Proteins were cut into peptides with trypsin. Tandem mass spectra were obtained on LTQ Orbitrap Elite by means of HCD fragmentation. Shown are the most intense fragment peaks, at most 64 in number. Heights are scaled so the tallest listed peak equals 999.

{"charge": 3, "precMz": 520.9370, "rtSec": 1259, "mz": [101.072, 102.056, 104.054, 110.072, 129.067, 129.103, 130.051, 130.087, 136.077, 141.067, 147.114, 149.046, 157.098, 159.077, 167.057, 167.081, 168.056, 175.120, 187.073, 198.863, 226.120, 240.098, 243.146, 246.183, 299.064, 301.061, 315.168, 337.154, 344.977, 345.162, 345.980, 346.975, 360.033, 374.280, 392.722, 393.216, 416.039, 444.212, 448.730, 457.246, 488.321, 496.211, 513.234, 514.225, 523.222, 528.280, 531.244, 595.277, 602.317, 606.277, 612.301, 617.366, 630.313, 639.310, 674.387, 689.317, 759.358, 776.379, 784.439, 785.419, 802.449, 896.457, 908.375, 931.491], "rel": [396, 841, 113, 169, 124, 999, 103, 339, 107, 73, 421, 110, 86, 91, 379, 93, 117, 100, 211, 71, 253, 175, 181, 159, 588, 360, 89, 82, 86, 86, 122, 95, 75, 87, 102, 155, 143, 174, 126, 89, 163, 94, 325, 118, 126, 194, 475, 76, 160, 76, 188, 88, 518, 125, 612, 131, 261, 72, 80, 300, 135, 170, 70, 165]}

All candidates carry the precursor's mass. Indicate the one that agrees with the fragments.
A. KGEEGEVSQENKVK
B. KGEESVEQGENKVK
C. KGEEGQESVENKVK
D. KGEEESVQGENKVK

B, namely KGEESVEQGENKVK.

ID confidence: almost certain
Ions assigned: Imm-Q (101.072) | Imm-E (102.056) | y(1)-H2O (129.103) | y(1)-NH3 (130.087) | y(1) (147.114) | y(2) (246.183) | b(3) (315.168) | y(3) (374.280) | y(7)-H2O²⁺ (392.722) | y(7)-NH3²⁺ (393.216) | b(4) (444.212) | y(8)-H2O²⁺ (457.246) | y(4) (488.321) | b(5)-H2O (513.234) | b(5) (531.244) | a(6) (602.317) | b(6)-H2O (612.301) | y(5) (617.366) | b(6) (630.313) | y(6) (674.387) | b(7) (759.358) | y(7)-H2O (784.439) | y(7)-NH3 (785.419) | y(7) (802.449) | y(8) (931.491)